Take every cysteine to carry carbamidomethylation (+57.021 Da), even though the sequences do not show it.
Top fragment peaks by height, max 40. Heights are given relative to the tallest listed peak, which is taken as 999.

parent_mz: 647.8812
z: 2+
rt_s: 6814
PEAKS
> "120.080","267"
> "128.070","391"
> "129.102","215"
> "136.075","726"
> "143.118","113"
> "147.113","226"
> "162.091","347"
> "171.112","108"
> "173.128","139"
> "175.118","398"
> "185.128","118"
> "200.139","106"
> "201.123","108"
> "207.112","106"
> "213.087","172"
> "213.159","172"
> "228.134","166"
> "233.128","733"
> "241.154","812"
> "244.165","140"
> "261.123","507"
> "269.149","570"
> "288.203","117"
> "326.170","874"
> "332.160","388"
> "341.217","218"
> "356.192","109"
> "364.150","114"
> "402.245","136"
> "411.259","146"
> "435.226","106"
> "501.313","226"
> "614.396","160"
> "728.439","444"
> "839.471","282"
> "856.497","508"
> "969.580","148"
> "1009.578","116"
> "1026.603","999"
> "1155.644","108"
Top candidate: [+26.0157]-IEGLQNLVNLR
Reliability: fairly high, 85%
Mods: an acetaldehyde adduct on the N-terminus; Calculated mass: 1293.7405 Da; Share of listed intensity explained: 56%; Backbone bonds with an ion: 10 of 10; Protein's organism: Homo sapiens; Measured neutral mass: 1293.748 Da
Labelled peaks: 143.118 (internal GL-CO), 171.112 (internal GL), 175.118 (y1), 200.139 (internal NL-CO), 213.159 (internal LV), 228.134 (internal NL), 241.154 (a2), 269.149 (b2), 288.203 (y2), 326.170 (b3), 356.192 (internal LQN), 402.245 (y3), 501.313 (y4), 614.396 (y5), 728.439 (y6), 839.471 (y7-NH3), 856.497 (y7), 969.580 (y8), 1009.578 (y9-NH3), 1026.603 (y9), 1155.644 (y10)

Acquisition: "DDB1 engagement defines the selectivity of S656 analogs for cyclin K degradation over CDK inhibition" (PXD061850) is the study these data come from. Taxon: Homo sapiens. Conditions of this sample: strain: OCI-AML5; material: cells. Proteins were cut into peptides with trypsin. Acquisition: HCD on Q Exactive HF.